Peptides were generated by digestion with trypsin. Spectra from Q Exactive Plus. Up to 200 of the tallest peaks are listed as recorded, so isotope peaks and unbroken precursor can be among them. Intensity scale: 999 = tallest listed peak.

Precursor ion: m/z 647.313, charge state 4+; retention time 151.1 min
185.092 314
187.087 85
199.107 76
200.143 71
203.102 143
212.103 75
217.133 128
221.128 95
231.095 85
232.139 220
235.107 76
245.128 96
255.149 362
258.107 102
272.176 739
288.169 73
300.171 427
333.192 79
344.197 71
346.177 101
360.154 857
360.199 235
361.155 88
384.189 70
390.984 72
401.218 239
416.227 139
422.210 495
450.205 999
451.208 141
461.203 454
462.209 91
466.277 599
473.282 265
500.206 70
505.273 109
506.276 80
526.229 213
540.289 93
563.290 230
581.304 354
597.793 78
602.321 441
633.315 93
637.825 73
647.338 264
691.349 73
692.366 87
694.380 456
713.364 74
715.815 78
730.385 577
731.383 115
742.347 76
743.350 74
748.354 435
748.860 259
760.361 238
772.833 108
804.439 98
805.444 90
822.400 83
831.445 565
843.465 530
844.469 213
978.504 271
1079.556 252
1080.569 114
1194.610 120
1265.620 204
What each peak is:
466.277 y3
581.304 y4
694.380 y5
831.445 y6
416.227 y6^2
978.504 y7
1079.556 y8
540.289 y8^2
1194.610 y9
597.793 y9^2
1265.620 y10
633.315 y10^2
748.354 y12^2
300.171 b2
401.218 b3
760.361 b6
563.290 y4-H2O
742.347 b6-H2O
272.176 a2
185.092 int. PS
199.107 int. TP
203.102 int. TE-CO
217.133 int. PF-CO
231.095 int. TE
235.107 int. SF
245.128 int. PF
346.177 int. TPF
360.154 int. PFD
461.203 int. TPFD
361.155 int. PFD+i
462.209 int. TPFD+i
743.350 b6-H2O+i
748.860 y12^2+i
Peptide: WLTPFDPSFTEADTFHLDKYR
Reliability: 0.99
Modified residues: none | Formula: C122H168N28O35 | Matched intensity: 55% | Cleavages seen: 12 of 20 | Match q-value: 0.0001